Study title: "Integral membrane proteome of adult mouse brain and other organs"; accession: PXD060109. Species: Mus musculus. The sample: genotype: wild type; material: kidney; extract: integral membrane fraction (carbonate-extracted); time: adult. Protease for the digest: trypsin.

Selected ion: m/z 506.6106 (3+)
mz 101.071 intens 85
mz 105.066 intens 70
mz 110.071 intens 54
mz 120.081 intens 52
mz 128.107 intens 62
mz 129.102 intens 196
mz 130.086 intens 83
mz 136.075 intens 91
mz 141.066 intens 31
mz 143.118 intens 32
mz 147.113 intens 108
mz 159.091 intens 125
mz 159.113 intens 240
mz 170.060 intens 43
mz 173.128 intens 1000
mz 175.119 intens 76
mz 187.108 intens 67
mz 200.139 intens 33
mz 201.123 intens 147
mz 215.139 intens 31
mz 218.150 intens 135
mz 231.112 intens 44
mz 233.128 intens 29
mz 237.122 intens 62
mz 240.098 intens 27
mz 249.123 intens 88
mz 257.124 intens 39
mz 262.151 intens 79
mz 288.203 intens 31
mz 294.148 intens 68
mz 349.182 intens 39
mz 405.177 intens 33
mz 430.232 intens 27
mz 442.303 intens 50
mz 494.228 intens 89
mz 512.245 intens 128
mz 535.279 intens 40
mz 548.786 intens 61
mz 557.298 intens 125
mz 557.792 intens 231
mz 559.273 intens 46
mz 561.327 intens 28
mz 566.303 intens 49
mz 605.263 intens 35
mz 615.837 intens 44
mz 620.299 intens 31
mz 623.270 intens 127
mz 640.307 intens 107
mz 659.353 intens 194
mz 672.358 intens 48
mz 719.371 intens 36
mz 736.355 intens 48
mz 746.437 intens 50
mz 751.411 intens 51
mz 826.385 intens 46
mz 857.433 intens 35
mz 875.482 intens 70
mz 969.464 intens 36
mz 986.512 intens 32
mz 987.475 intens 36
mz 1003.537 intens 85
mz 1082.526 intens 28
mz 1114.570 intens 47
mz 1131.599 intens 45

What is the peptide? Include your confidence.
SISVQQEK[+57.0215]ETIAK (probable)

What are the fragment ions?
147.113 = y1 +K, 218.150 = y2 +A, 561.327 = y5 +ETI, 746.437 = y6 +K[+57.0215], 875.482 = y7 +E, 1003.537 = y8 +Q, 1131.599 = y9 +Q, 566.303 = y9 2+, 615.837 = y10 2+ +V, 659.353 = y11 2+ +S, 201.123 = b2 +SI, 129.102 = y1-H2O, 130.086 = y1-NH3, 200.139 = y2-H2O, 986.512 = y8-NH3, 1114.570 = y9-NH3, 557.298 = y9-H2O 2+, 557.792 = y9-NH3 2+, 173.128 = a2, 159.113 = int. SV-CO, 187.108 = int. SV, 215.139 = int. TI, 257.124 = int. QQ, 101.071 = imm. Q